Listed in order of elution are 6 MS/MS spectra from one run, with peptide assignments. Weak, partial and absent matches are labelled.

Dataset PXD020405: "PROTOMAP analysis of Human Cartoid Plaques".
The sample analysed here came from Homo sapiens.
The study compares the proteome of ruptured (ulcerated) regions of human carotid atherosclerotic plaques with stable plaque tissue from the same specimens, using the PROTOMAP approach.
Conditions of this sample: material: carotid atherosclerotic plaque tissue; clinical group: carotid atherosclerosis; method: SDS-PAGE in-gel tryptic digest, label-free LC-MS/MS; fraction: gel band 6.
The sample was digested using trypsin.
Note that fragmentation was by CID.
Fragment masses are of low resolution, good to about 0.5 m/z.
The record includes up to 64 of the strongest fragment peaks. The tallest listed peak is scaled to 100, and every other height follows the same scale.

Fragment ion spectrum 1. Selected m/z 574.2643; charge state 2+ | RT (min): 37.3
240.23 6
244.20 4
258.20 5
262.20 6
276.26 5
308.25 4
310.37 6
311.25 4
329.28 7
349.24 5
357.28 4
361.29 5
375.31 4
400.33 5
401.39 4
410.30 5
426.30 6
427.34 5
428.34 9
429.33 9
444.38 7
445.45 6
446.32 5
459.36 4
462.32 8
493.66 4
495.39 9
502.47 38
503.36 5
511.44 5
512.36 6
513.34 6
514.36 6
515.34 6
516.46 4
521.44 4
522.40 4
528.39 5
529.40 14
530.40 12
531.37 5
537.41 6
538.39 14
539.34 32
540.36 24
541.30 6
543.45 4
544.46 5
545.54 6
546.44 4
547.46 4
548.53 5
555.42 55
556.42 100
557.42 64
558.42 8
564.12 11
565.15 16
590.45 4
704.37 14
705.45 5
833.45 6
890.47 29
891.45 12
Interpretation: GSIGENQGEEK
How sure: confident
Mass error: -1.1 ppm | Bonds covered: 7 of 10 | Precursor neutral mass: 1146.514 Da
Annotated peaks:
240.23	b3-18
276.26	y2
426.30	b5-18
462.32	y4
502.47	y9^2+
565.15	precursor-18^2+
590.45	y5
704.37	y6
705.45	y6 M+1
833.45	y7
890.47	y8
891.45	y8 M+1

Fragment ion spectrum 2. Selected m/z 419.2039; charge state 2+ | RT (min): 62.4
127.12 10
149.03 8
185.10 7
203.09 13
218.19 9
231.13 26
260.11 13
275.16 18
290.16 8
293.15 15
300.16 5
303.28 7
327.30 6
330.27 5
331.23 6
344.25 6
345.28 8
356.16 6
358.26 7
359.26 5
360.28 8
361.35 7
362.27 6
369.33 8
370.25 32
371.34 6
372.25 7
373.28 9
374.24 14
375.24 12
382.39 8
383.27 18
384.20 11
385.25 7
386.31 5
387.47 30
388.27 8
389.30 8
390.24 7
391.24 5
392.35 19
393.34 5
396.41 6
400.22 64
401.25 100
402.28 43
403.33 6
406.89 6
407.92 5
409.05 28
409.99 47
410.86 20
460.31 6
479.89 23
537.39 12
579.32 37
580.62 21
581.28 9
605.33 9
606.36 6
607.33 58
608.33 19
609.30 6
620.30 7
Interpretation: TEM(+15.99)EIAK
How sure: probable
Mass error: -2.1 ppm | Bonds covered: 4 of 6 | Protein match: Leiomodin-1 (LMOD1, P29536) | Precursor neutral mass: 836.393 Da
Annotated peaks:
203.09	a2
218.19	y2
231.13	b2
331.23	y3
409.99	precursor-18^2+
460.31	y4
607.33	y5
608.33	y5 M+1
620.30	b5

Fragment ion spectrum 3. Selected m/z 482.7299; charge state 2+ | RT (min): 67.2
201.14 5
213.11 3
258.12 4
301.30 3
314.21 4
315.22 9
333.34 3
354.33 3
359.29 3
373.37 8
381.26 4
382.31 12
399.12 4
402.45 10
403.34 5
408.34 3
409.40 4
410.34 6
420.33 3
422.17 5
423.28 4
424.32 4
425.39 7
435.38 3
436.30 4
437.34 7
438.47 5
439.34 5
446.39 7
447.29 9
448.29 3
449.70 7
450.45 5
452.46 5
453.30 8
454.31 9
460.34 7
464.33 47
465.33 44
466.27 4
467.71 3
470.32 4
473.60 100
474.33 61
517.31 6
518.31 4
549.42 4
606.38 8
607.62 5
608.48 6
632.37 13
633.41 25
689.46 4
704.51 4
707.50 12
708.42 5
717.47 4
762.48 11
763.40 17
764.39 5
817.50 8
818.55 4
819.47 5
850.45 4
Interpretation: C(+57.02)PTGFTGPK
How sure: unlikely
Other possibilities: LSMDGSPTR picked at isotope +1 (unlikely)
More than one sequence is compatible with the scan.
Precursor neutral mass: 963.445 Da
Annotated peaks (best match):
258.12	b2
301.30	y3
359.29	b3
402.45	y4
473.60	precursor-18^2+
549.42	y5
606.38	y6
689.46	y7-18
707.50	y7
708.42	y7 M+1

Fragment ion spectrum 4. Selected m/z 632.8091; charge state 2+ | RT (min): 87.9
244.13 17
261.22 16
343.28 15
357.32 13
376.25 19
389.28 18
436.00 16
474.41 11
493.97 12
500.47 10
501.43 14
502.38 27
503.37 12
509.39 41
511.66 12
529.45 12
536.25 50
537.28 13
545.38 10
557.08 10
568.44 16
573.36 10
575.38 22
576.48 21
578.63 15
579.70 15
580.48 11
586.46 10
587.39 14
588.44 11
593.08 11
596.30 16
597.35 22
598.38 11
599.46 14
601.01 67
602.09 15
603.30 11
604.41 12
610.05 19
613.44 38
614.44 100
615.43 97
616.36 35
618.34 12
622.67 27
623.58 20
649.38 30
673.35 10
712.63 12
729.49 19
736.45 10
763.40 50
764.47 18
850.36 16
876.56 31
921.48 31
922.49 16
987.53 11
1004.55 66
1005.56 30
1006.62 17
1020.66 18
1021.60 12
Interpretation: LM(+15.99)QLNLC(+57.02)SNR
How sure: confident
Mass error: -2.2 ppm | Bonds covered: 6 of 9 | Protein match: Osteomodulin (OMD, Q99983) | Precursor neutral mass: 1263.604 Da
Annotated peaks:
261.22	b2
376.25	y3
389.28	b3
474.41	a4
502.38	b4
503.37	b4 M+1
536.25	y4
537.28	y4 M+1
649.38	y5
729.49	b6
763.40	y6
764.47	y6 M+1
876.56	y7
987.53	y8-17
1004.55	y8
1005.56	y8 M+1

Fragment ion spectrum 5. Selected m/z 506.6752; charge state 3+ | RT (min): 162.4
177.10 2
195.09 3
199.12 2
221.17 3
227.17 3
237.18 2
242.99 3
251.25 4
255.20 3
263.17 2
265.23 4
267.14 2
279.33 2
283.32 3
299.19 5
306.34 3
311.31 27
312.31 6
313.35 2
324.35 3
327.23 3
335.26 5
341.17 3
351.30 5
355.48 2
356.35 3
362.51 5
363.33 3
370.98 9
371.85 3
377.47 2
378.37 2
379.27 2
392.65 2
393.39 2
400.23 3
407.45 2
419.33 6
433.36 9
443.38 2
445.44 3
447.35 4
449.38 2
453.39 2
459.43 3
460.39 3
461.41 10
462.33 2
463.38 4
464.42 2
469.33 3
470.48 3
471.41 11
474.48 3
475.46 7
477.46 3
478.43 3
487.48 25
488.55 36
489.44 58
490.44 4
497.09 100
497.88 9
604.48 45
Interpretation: not identified
Precursor neutral mass: 1517.004 Da

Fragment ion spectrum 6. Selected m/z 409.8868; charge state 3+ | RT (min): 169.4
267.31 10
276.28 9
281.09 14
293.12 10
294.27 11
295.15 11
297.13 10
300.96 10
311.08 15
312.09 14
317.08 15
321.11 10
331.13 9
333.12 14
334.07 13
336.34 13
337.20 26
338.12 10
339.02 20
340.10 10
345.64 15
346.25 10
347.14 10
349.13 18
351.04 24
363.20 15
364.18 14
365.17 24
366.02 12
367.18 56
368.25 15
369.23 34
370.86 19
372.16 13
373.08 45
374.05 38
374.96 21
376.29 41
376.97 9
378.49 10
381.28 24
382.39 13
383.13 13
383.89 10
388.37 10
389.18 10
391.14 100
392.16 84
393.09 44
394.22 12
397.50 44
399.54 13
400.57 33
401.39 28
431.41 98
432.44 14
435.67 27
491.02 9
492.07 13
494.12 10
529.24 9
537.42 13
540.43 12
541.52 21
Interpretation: YLVLANM(+15.99)LM(+15.99)K
How sure: possible
Precursor neutral mass: 1226.639 Da
Annotated peaks:
294.27	y2
376.29	b3